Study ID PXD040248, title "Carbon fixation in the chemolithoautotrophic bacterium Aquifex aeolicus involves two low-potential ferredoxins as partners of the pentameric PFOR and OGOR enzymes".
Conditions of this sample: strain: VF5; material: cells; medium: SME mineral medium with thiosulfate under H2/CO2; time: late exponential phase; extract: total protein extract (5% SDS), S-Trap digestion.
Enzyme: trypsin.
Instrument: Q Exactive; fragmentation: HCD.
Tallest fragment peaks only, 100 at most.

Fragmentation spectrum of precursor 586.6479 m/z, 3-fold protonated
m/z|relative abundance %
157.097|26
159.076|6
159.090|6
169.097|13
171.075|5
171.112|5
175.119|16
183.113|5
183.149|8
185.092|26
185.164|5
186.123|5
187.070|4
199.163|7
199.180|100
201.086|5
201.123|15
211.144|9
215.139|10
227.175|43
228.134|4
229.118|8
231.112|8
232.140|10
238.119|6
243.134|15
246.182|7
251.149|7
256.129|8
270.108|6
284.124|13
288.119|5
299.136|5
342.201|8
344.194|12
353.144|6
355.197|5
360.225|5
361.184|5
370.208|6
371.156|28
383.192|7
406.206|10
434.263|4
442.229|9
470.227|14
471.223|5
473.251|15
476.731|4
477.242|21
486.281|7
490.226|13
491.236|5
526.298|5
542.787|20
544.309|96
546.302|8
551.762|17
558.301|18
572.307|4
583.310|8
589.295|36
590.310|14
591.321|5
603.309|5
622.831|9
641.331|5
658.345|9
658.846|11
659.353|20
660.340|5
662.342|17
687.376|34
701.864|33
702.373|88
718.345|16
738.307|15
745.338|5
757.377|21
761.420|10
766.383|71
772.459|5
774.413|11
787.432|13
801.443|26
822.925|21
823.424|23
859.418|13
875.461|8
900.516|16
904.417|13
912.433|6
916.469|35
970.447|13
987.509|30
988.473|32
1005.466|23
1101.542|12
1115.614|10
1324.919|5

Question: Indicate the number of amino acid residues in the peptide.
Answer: Its length is 16 residues.

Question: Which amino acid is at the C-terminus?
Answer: Lysine [K].

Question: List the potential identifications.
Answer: ILESAESQLKDPSNVK [almost certain, 99%]

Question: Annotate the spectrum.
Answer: 246.182 y(2), 360.225 y(3), 544.309 y(5), 787.432 y(7), 900.516 y(8), 1115.614 y(10), 558.301 y(10) 2+, 622.831 y(11) 2+, 658.345 y(12) 2+, 701.864 y(13) 2+, 766.383 y(14) 2+, 822.925 y(15) 2+, 227.175 b(2), 526.298 y(5)-H2O, 641.331 y(6)-H2O, 757.377 y(14)-H2O 2+, 199.180 a(2), 270.108 int. ESA-H2O, 288.119 int. ESA, 299.136 int. PSN, 658.846 y(12) 2+ M+1, 823.424 y(15) 2+ M+1

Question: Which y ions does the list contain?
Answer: y2, y3, y5, y7, y8, y10, y11, y12, y13, y14 and y15.

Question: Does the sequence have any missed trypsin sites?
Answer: 1 found, after K10.

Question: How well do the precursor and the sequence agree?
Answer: The m/z should be 586.6475 in theory, so the error is +0.7 ppm.